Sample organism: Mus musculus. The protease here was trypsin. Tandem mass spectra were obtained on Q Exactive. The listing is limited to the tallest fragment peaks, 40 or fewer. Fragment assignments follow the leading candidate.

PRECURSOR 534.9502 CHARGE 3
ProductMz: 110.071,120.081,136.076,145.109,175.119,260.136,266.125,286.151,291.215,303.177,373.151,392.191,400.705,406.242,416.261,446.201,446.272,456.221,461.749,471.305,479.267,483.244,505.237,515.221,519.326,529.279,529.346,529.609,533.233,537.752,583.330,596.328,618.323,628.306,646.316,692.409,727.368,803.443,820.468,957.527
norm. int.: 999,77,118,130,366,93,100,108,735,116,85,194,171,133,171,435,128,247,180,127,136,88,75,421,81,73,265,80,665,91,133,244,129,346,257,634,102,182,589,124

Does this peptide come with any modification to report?
Yes. Modification entry: an iTRAQ 4-plex tag on the N-terminus.

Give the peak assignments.
y1 (175.12), y2 (303.18), y3 (416.26), y4 (529.35), y5 (692.41), y6 (820.47), y7 (957.53), y7 2+ (479.27), b1 (260.14), b3 (446.20), b4 (533.23), b5 (646.32), b6 2+ (392.19), b7 2+ (456.22), b8 2+ (537.75), y2-NH3 (286.15), y6-NH3 (803.44), b4-H2O (515.22), b5-H2O (628.31), a4 (505.24), a5 (618.32), precursor-NH3 3+ (529.28), internal HQ (266.13), imm(H) (110.07), imm(Y) (136.08), cleaved tag (145.11), precursor-NH3 3+ M+1 (529.61)

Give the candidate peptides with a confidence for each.
[iTRAQ4plex]-DADSIHQYLLQR
P(correct): 99%

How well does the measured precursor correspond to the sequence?
m/z calculated: 534.9501. Resulting error: +0.3 ppm.

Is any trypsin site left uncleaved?
Missed cleavages: none.